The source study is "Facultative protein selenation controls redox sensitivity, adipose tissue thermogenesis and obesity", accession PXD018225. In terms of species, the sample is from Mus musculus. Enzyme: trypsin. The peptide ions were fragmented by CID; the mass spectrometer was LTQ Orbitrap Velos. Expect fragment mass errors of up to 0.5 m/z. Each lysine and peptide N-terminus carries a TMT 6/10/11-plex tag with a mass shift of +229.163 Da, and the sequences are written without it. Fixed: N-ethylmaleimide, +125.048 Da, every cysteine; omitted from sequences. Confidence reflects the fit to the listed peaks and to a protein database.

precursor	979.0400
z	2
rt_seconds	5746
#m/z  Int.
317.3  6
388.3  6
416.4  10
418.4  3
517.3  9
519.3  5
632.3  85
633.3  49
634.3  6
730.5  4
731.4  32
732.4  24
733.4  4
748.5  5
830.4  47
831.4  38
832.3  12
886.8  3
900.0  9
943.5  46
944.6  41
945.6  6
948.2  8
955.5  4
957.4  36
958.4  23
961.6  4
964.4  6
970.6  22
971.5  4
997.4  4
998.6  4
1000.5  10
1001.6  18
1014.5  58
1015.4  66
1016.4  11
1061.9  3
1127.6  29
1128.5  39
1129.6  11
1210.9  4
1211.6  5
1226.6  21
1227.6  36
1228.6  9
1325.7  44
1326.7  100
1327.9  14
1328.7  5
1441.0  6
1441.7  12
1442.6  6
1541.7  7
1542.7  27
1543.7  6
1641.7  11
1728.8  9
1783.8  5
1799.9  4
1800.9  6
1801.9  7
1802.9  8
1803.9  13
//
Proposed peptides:
  SVTDVVIGPLCTSVGR (prob. 99%)
Molecular formula: C82[13C]4H146N21[15N]O27S
Precursor mass error: +5.2 ppm
Intensity explained: 41%
From protein: Caveolin-2 (Cav2, Q9WVC3)
Species: Mus musculus
Precursor neutral mass: 1956.065 Da
Fragment matches:
317.3  b1
388.3  a2
416.4  b2
517.3  b3
519.3  y5
632.3  b4
731.4  b5
830.4  b6
943.5  b7
957.4  y8
958.4  y8 isotope
997.4  y9-NH3
1000.5  b8
1014.5  y9
1127.6  y10
1226.6  y11
1325.7  y12
1541.7  y14